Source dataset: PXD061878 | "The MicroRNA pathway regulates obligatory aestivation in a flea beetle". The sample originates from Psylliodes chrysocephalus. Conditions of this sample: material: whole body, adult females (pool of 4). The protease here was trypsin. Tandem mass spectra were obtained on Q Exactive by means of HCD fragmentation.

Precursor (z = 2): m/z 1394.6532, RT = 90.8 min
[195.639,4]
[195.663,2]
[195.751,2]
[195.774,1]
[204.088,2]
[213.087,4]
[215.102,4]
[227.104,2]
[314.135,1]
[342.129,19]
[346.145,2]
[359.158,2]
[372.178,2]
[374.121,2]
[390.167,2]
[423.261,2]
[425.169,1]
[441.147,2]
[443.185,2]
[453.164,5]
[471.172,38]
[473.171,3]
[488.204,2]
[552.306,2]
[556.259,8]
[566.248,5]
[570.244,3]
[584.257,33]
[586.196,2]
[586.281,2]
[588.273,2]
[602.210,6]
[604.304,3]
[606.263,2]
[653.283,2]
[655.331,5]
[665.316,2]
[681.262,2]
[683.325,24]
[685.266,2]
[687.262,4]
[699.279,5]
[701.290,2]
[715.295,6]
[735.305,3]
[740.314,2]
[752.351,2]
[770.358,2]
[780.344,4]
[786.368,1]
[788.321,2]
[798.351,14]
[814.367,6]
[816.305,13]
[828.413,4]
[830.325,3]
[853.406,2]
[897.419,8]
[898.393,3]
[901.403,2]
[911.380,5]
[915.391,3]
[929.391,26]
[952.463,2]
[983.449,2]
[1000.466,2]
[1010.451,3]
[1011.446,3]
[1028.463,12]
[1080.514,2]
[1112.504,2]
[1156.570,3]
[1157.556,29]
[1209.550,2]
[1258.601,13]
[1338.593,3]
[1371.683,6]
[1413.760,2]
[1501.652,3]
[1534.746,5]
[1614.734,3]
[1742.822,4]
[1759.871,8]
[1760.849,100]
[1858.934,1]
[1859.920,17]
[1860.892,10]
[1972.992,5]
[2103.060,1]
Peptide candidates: {"DVMPDEEIVPEYLTPMTFQ(deam)EYLK": "95%"}
Modified residues: deamidation on Q19 | Molecular formula: C127H190N24O42S2 | Matched intensity: 69% | Bond coverage: 13 of 22 | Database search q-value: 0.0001 | Species: Psylliodes chrysocephalus | Neutral mass: 2787.292 Da
Peak labels: internal PD at 213.087, b(2) at 215.102, internal PE at 227.104, internal PDE at 342.129, b(3) at 346.145, internal EEI at 372.178, internal DEE at 374.121, internal PEY at 390.167, y(3) at 423.261, internal PDEE at 471.172, internal MPDE at 473.171, y(4) at 552.306, internal PDEEI at 584.257, internal PMTFQ(deam) at 606.263, internal PDEEIV at 683.325, b(6) at 687.262, internal PMTFQ(deam)E at 735.305, b(7) at 816.305, y(6) at 828.413, b(8)-H2O at 911.380, b(8) at 929.391, a(9) at 1000.466, b(9)-H2O at 1010.451, b(9)-H2O M+1 at 1011.446, b(9) at 1028.463, y(9) at 1157.556, y(10) at 1258.601, y(11) at 1371.683, y(12) at 1534.746, y(14)-H2O at 1742.822, y(14) at 1760.849, y(15) at 1859.920, y(16) at 1972.992